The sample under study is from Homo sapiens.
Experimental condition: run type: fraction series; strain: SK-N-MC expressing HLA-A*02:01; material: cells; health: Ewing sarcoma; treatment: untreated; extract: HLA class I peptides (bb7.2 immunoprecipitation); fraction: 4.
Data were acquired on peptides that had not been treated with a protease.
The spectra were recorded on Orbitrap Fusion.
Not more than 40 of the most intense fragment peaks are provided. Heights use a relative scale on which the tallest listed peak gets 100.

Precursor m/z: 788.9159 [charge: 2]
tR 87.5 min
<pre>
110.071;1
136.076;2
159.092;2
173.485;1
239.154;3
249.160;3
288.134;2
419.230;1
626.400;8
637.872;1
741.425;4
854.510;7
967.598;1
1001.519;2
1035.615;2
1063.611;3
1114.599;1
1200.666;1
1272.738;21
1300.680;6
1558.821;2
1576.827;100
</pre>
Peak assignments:
1001.519	y9
1114.599	y10
1300.680	y11
1063.611	b8
1200.666	b9
249.160	a2
1035.615	a8
1576.827	p
110.071	imm. H
136.076	imm. Y
159.092	imm. W
Interpretation: YIWLLRFAHTGEA
Chance of being right: 90%
Mods: none
Elemental formula: C76H109N19O18
Matched intensity: 70%
Backbone bonds with an ion: 5 of 12
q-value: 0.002
Observed mass: 1575.817 Da